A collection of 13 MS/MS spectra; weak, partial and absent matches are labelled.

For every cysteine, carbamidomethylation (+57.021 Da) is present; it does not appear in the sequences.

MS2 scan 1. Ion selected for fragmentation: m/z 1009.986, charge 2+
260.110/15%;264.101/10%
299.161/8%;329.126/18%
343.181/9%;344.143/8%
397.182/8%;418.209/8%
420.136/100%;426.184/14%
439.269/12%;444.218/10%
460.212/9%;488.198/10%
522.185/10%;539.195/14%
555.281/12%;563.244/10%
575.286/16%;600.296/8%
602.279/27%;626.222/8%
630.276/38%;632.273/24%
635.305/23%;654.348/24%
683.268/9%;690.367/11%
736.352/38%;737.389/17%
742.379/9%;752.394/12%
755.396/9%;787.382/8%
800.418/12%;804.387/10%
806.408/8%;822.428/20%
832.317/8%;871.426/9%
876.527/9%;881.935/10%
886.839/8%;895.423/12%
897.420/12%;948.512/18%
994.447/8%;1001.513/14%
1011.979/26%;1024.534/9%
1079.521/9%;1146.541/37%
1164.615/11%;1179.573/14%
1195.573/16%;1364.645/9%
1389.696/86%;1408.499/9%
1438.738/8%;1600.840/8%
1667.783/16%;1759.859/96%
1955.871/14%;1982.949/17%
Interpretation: VCCPLPEGSALVTFEDPK
Assignment confidence: probable, 90%
Organism: Mus musculus
Assignments: 420.14 is b3, 1759.86 is y16, 1389.70 is y13, 736.35 is y6, 630.28 is b5, 602.28 is a5, 635.31 is y5, 948.51 is y8, 260.11 is b2, 800.42 is y15++, 555.28 is internal PEGSAL, 871.43 is y16-H2O++

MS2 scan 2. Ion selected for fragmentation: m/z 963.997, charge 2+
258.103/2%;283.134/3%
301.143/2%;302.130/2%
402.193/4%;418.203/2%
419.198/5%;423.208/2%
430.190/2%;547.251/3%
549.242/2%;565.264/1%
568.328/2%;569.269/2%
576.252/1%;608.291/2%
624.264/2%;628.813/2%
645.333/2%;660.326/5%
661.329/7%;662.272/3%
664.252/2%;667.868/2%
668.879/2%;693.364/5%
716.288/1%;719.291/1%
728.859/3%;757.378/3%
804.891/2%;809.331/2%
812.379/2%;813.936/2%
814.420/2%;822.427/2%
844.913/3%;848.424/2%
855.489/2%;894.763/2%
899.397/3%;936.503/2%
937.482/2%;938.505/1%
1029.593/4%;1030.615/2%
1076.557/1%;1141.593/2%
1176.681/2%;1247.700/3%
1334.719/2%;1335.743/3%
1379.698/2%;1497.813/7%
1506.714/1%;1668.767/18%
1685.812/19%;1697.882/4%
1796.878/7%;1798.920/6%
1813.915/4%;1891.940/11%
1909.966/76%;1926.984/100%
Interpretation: QTAEYSAFKLENERLK
Assignment confidence: probable, 90%
Organism: Mus musculus
Assignments: 1926.98 is precursor, 1497.81 is y12, 1798.92 is y15, 1697.88 is y14, 402.19 is a4, 1029.59 is y8, 1247.70 is y10, 662.27 is b6-H2O, 283.13 is b3-H2O, 1176.68 is y9, 667.87 is y11++, 1334.72 is y11, 430.19 is b4, 301.14 is b3, 813.94 is y13++

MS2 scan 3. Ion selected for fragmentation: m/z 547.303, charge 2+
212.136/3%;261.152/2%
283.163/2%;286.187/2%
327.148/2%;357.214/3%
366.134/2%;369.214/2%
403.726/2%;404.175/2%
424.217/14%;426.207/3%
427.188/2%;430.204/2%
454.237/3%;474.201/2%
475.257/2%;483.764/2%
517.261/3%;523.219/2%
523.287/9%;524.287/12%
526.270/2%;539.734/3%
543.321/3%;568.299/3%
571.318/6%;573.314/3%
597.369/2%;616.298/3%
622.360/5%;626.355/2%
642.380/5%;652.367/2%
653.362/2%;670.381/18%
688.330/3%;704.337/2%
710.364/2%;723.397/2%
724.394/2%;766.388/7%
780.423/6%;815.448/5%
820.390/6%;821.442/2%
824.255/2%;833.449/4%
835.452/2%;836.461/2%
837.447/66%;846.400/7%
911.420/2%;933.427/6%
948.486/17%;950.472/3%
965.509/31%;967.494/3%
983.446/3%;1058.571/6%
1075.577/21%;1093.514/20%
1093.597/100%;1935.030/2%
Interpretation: KQGGTVVYGGK
Assignment confidence: confident, 99%
Organism: Mus musculus
Assignments: 1093.60 is precursor, 837.45 is y9, 965.51 is y10, 670.38 is b7, 948.49 is y10-NH3, 424.22 is y4, 523.29 is y5, 571.32 is b6, 780.42 is y8, 622.36 is y6, 815.45 is b8-H2O, 833.45 is b8, 543.32 is a6, 454.24 is b5-H2O, 357.21 is internal GTVV, 653.36 is b7-NH3, 723.40 is y7, 652.37 is b7-H2O, 261.15 is y3, 286.19 is a3

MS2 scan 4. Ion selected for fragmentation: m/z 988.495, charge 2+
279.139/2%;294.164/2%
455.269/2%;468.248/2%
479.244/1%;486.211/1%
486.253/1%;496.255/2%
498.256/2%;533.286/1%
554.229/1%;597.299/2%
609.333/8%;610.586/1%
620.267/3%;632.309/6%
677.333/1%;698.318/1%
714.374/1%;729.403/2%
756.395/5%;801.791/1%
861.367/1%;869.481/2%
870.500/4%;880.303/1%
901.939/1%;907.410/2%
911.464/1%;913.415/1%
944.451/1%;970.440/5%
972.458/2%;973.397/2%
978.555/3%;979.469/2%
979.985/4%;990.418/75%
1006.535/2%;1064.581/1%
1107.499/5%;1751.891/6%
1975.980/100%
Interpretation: HSASLIFLHGSGHSGQGQR
Assignment confidence: probable, 90%
Organism: Mus musculus
Assignments: 1975.98 is precursor, 609.33 is b6, 1751.89 is y17, 632.31 is y6, 970.44 is y10, 756.40 is b7, 1107.50 is y11, 979.99 is precursor-NH3++, 1006.54 is b9, 869.48 is b8, 496.26 is b5, 911.46 is y18-NH3++, 913.42 is y9

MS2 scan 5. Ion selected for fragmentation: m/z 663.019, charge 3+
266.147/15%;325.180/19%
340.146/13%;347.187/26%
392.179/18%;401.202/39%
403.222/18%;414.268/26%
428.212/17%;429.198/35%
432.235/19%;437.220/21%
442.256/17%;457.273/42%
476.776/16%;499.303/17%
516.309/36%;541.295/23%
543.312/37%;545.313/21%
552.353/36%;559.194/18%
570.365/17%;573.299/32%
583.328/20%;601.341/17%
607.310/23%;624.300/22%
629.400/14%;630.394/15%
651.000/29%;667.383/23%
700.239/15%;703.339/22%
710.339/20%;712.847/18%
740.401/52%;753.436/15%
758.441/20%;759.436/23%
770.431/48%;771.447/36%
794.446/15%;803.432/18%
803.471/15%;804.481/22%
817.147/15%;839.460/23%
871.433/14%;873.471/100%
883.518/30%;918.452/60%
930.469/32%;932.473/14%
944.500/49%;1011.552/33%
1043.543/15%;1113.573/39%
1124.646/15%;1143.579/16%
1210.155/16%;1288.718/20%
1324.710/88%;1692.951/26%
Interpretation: NIKTIAECLADELINAAK
Assignment confidence: confident, 99%
Organism: Mus musculus
Assignments: 873.47 is y8, 944.50 is y9, 770.43 is b7, 457.27 is b4, 516.31 is y5, 552.35 is b5-H2O, 429.20 is internal LADE, 930.47 is b8, 414.27 is internal KTIA, 758.44 is y7, 570.37 is b5, 1043.54 is b9, 629.40 is y6

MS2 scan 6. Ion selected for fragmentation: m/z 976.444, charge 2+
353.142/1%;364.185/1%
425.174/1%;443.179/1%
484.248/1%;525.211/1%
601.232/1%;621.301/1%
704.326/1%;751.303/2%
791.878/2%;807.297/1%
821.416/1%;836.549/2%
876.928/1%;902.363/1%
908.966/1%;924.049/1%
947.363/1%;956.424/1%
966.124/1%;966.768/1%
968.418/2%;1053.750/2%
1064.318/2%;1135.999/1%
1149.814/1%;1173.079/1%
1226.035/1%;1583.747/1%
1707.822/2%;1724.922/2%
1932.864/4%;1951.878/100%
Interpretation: EDRWAEDQALYAEEAR
Assignment confidence: possible, 60%
Assignments: 1951.88 is precursor, 1707.82 is y14, 902.36 is b7

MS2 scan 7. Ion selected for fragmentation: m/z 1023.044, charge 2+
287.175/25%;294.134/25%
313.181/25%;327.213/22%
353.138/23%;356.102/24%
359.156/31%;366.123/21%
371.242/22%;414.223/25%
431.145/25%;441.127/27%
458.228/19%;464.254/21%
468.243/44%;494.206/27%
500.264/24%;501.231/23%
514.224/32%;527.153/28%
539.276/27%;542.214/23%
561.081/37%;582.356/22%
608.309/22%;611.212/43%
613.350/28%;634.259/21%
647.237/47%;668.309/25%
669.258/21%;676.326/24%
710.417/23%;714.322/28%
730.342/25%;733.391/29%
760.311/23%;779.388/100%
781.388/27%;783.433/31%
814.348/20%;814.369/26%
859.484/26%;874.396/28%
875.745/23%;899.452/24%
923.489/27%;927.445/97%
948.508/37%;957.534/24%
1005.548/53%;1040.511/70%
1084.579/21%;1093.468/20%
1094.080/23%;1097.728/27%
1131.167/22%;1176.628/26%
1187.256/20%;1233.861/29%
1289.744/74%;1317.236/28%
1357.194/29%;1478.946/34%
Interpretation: AQEDLAEGLLLIDFEQLK
Assignment confidence: probable, 90%
Assignments: 779.39 is y6, 927.45 is b9, 1040.51 is b10, 1005.55 is y8, 923.49 is y16++, 500.26 is y4-NH3, 814.35 is b8

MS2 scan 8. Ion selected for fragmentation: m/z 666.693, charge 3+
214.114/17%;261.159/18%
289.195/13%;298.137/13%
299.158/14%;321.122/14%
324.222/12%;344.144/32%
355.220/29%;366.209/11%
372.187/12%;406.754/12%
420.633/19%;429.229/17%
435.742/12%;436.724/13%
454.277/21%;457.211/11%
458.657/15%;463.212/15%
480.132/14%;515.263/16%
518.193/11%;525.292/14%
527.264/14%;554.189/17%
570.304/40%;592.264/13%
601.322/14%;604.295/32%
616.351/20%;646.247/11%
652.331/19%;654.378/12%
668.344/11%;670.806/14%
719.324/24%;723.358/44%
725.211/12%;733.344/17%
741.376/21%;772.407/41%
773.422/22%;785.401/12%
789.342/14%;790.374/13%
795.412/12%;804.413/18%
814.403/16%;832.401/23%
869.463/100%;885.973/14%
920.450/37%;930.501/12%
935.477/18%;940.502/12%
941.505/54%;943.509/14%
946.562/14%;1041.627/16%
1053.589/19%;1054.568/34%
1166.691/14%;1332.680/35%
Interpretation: EFLVEDVIIAPGFNVHAK
Assignment confidence: probable, 90%
Assignments: 869.46 is y8, 772.41 is y7, 344.14 is internal VED, 832.40 is b7, 454.28 is y4, 1053.59 is y10, 804.41 is a7, 733.34 is b6, 814.40 is b7-H2O, 515.26 is internal PGFNV, 1166.69 is y11, 940.50 is y9, 372.19 is b3-H2O

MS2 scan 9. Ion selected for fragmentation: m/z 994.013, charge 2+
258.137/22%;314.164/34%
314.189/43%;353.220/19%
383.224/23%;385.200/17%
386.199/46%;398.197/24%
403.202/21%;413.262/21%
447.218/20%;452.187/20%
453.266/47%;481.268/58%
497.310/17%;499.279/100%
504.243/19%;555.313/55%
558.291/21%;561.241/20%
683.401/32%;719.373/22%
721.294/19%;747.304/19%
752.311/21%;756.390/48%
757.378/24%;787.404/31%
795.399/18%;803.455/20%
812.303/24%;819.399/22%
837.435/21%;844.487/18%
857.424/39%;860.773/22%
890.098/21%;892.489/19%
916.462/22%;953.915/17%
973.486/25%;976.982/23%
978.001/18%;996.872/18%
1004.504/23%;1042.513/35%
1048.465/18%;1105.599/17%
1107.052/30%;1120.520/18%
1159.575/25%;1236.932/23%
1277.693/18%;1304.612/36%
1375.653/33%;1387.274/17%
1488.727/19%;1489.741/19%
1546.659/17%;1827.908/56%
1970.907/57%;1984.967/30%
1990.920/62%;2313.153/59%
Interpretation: SVQALIADFQGTPTFTYK
Assignment confidence: probable, 90%
Organism: Mus musculus
Assignments: 499.28 is b5, 481.27 is b5-H2O, 756.39 is y6, 386.20 is b4, 857.42 is y7, 1304.61 is y11, 1042.51 is y9, 1375.65 is y12, 683.40 is b7, 558.29 is y4, 447.22 is internal IADF, 1489.74 is y13 isotope, 1488.73 is y13

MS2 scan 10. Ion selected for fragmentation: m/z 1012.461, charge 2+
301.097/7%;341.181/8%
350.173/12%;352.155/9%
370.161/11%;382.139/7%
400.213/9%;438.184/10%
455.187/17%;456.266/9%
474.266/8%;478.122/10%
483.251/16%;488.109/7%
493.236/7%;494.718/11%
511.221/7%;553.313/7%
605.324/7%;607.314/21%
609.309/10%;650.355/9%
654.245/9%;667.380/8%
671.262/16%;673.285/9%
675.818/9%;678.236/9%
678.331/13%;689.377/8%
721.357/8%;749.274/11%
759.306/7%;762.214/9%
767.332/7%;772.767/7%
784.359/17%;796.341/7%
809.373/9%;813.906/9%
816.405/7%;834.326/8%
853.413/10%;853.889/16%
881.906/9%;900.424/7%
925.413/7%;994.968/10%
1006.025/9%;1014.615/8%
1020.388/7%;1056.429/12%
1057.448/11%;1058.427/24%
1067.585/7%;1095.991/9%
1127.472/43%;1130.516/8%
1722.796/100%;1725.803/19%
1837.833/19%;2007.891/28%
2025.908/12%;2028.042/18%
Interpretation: WDPTGNLLASCSDDMTLK
Assignment confidence: probable, 90%
Organism: Mus musculus
Assignments: 1722.80 is y16, 1127.47 is y10, 607.31 is y5, 1837.83 is y17, 784.36 is b7, 1056.43 is y9, 478.12 is internal CSDD, 654.25 is b6-NH3, 809.37 is y7, 474.27 is y4-H2O, 767.33 is b7-NH3

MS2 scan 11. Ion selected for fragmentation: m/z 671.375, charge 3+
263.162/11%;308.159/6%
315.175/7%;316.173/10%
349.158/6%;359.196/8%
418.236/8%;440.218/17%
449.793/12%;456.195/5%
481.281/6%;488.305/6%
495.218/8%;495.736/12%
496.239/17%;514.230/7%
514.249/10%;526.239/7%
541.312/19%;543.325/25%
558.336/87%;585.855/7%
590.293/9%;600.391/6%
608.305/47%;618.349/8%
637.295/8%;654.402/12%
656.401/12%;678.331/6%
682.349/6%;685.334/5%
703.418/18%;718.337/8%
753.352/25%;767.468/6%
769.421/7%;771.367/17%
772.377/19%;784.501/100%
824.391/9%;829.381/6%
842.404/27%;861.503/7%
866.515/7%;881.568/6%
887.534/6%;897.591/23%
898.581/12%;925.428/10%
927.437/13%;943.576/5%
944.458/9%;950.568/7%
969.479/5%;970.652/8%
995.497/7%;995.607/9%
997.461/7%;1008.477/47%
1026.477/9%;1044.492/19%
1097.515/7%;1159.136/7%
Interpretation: ELHDLYATTAILLASRPK
Assignment confidence: probable, 90%
Organism: Mus musculus
Assignments: 784.50 is y7, 558.34 is y5, 608.31 is b5, 842.40 is b7, 753.35 is b6-H2O, 897.59 is y8, 541.31 is y5-NH3, 1044.49 is b9, 771.37 is b6, 654.40 is y6-NH3, 925.43 is b8-H2O, 1026.48 is b9-H2O, 590.29 is b5-H2O, 824.39 is b7-H2O, 495.22 is b4, 1097.52 is b10-H2O, 315.18 is internal ASR, 585.86 is y11++, 767.47 is y7-NH3

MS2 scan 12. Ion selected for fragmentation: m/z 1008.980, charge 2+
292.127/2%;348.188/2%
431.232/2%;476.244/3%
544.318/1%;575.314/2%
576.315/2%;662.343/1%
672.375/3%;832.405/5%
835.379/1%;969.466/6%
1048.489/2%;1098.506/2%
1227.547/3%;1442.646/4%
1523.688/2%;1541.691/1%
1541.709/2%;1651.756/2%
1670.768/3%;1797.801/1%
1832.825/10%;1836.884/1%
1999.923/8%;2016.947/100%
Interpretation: ALYQVSQEEHCQLQQR
Assignment confidence: confident, 99%
Organism: Mus musculus
Assignments: 2016.95 is precursor, 1832.83 is y14, 969.47 is y7, 832.41 is y6, 1442.65 is y11, 1227.55 is y9, 476.24 is b4, 672.38 is y5, 1098.51 is y8, 1523.69 is y12-H2O, 1048.49 is b9, 575.31 is b5, 1651.76 is y13-H2O, 348.19 is b3, 431.23 is y3, 1541.71 is y12, 662.34 is b6, 544.32 is y4, 835.38 is y13++

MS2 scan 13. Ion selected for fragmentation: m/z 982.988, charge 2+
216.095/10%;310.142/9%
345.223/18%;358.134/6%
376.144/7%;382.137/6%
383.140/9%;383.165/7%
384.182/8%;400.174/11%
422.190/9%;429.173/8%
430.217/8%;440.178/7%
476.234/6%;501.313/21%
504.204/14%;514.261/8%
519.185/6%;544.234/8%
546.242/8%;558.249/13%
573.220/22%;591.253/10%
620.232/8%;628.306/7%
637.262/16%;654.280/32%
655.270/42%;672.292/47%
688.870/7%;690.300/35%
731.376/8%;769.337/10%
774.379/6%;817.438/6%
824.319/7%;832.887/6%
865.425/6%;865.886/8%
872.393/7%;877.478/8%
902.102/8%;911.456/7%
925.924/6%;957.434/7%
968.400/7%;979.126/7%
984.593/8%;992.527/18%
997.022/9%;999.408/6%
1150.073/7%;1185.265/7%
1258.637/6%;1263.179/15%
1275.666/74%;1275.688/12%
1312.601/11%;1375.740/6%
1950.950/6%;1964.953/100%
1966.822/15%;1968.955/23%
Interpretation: GSGSQSSVPSVDQFTGVGIR
Assignment confidence: probable, 85%
Organism: Mus musculus
Assignments: 1964.95 is precursor, 1275.67 is y12, 672.29 is b8-H2O, 690.30 is b8, 573.22 is b7-H2O, 501.31 is y5, 992.53 is y9, 345.22 is y3, 504.20 is b6, 769.34 is b9-H2O, 731.38 is y14++, 877.48 is y8, 1258.64 is y12-NH3

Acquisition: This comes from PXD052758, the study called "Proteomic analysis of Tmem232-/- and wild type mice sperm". The sample material stems from Mus musculus. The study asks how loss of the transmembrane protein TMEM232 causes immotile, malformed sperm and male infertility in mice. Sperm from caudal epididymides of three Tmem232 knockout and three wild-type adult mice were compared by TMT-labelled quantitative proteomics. The sample was digested using trypsin. Instrument: timsTOF Pro. Peaks come from MaxQuant's processed lists, in which most multiply charged fragments are given as 1+.